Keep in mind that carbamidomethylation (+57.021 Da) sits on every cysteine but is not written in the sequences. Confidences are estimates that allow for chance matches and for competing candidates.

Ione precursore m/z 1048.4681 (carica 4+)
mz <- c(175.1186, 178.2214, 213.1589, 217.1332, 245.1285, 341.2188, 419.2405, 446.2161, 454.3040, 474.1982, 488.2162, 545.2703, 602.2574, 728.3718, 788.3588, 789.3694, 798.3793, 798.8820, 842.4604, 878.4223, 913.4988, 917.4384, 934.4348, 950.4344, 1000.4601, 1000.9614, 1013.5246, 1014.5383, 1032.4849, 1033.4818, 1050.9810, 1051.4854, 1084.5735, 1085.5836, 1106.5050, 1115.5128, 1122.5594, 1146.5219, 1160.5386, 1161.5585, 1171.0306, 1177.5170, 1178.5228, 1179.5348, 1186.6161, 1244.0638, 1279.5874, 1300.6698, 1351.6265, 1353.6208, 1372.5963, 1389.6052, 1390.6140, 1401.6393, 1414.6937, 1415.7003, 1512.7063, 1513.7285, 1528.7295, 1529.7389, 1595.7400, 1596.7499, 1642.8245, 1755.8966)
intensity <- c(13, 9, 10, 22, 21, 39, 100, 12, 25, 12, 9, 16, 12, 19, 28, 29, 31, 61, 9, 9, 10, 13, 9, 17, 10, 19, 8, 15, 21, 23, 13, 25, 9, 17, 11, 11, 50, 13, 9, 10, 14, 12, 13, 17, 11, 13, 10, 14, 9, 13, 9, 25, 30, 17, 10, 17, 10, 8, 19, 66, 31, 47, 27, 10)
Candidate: GADPFKGDPFQNDPFAEQQ(+0.98)TTSTDPFGGDPFKESDPFR (confidence 65%); or GADPFKGDPFQNDPFAEQ(+0.98)QTTSTDPFGGDPFKESDPFR (confidence 20%); or anything else (confidence 15%)
Localization is not certain.
Protein match: Epidermal growth factor receptor substrate 15-like 1 (EPS15L1, Q9UBC2)
Protein's organism: Homo sapiens
Peak labels for the leading candidate: 419.2405 is y3, 1122.5594 is y9, 1596.7499 is y14 isotope, 1595.7400 is y14, 798.3793 is y14^2, 1390.6140 is b13 isotope, 789.3694 is y14-H2O^2, 788.3588 is b8, 1389.6052 is b13, 1051.4854 is y19^2 isotope, 1033.4818 is b10 isotope, 1032.4849 is b10, 1000.9614 is y18^2 isotope, 1401.6393 is y25^2, 1179.5348 is y21^2, 545.2703 is PFKGD internal, 1171.0306 is y21-NH3^2, 1050.9810 is y19^2, 175.1186 is y1, 1244.0638 is y22^2, 474.1982 is NDPF internal, 602.2574 is PFQND internal, 1106.5050 is y20-H2O^2, 1115.5128 is y20^2, 1000.4601 is y18^2, 1279.5874 is y23^2, 488.2162 is b5, 1372.5963 is b13-NH3, 878.4223 is y7, 1351.6265 is y12, 1160.5386 is b11

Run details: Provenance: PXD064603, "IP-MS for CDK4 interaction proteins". The biological material was derived from Homo sapiens. Experimental condition: strain: HEK-293T; material: cells; genotype: Flag empty vector; treatment: anti-Flag immunoprecipitation; time: 48 h after transfection; extract: Flag M2-agarose pull-down, SDS-PAGE. Protease used: trypsin. Instrument: Orbitrap Fusion Lumos; fragmentation: HCD.